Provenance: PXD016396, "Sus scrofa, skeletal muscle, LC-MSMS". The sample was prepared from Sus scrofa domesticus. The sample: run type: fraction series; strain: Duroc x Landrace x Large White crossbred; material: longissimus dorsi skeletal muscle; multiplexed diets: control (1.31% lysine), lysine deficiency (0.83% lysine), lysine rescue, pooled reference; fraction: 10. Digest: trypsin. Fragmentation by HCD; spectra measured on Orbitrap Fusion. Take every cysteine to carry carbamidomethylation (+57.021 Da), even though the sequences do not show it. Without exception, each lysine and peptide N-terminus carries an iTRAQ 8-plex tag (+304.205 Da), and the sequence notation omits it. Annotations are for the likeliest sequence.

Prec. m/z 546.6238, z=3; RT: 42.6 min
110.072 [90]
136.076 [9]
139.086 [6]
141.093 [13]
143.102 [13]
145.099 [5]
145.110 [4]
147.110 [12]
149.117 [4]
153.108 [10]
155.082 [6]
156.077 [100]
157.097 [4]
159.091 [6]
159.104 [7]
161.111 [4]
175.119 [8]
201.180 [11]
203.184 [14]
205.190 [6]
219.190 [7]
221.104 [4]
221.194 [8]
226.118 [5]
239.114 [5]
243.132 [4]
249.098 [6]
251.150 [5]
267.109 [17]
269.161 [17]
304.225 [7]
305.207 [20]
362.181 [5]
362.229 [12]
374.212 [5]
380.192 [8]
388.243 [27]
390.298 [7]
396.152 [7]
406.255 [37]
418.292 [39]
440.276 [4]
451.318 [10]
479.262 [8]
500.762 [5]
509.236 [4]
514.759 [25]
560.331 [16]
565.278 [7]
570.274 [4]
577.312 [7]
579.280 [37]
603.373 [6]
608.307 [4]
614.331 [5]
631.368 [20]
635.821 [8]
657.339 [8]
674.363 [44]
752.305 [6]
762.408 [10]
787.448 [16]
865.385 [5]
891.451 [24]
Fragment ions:
156.077: y1 +H
269.161: y2 +L
374.212: y6 2+
406.255: b1 +T
560.331: b3 +PG
631.368: b4 +A
762.408: b5 +M
891.451: b6 +E
514.759: b7 2+ +H
579.280: b8 2+ +E
635.821: b9 2+ +L
251.150: y2-H2O
570.274: b8-H2O 2+
603.373: a4
155.082: internal-PG
226.118: internal-PGA
239.114: internal-EH-CO
243.132: internal-EL
249.098: internal-EH-H2O
267.109: internal-EH
362.181: internal-HEL-H2O
380.192: internal-HEL
396.152: internal-EHE
479.262: internal-HELV
509.236: internal-EHEL
110.072: Imm-H
Likeliest peptide: TPGAMEHELVLH
Conf.: 0.99
Monoisotopic mass: 1636.8550 Da; Precursor error: -3.3 ppm; Intensity explained: 55%; Bond coverage: 10 of 11; Order not fixed by the main ion series: P2-G3